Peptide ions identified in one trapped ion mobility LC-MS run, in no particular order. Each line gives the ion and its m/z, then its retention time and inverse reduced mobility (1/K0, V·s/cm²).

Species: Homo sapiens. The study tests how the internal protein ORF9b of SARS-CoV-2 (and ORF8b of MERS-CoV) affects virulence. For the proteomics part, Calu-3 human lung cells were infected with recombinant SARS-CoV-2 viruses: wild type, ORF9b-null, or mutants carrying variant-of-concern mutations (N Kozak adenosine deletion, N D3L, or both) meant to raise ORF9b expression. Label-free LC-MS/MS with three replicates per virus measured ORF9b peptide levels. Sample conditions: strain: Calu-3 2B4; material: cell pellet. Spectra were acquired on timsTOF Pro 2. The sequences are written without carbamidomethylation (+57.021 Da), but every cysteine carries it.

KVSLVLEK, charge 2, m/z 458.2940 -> 1/K0 0.822, RT 18.3 min
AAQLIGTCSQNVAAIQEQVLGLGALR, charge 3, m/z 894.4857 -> 1/K0 1.147, RT 51.1 min
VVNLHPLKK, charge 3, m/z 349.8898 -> 1/K0 0.712, RT 11.9 min
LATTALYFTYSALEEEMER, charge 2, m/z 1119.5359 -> 1/K0 1.249, RT 52.7 min
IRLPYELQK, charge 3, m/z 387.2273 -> 1/K0 0.701, RT 29.6 min
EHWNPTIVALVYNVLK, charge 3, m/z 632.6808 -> 1/K0 0.930, RT 53.2 min
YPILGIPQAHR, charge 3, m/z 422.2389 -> 1/K0 0.775, RT 31.6 min
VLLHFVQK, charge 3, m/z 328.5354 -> 1/K0 0.735, RT 23.8 min
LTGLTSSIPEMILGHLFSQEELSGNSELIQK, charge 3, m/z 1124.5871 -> 1/K0 1.133, RT 55.9 min
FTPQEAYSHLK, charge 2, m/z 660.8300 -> 1/K0 1.000, RT 25.6 min
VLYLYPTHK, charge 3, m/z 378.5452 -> 1/K0 0.731, RT 24.6 min
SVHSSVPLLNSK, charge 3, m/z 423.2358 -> 1/K0 0.768, RT 21.7 min
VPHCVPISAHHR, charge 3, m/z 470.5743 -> 1/K0 0.803, RT 10.5 min
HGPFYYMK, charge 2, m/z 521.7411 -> 1/K0 0.864, RT 21.5 min
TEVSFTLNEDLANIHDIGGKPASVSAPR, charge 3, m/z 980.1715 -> 1/K0 1.119, RT 41.1 min
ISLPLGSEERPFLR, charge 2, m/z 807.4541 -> 1/K0 1.103, RT 39.9 min
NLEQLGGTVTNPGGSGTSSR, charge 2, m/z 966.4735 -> 1/K0 1.132, RT 28.8 min
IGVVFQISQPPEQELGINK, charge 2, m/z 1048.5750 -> 1/K0 1.203, RT 45.4 min
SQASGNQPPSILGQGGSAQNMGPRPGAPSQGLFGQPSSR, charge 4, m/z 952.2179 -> 1/K0 1.083, RT 38.3 min
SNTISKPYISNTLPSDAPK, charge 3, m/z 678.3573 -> 1/K0 0.937, RT 28.8 min
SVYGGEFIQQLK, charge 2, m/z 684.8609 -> 1/K0 0.998, RT 38.3 min
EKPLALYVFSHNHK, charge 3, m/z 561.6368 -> 1/K0 0.901, RT 24.5 min
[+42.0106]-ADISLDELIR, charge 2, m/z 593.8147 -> 1/K0 0.931, RT 51.8 min
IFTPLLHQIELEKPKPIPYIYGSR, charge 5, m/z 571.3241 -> 1/K0 0.940, RT 43.7 min
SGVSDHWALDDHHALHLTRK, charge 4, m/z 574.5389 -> 1/K0 0.822, RT 23.1 min
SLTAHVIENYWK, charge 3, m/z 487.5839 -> 1/K0 0.811, RT 34.9 min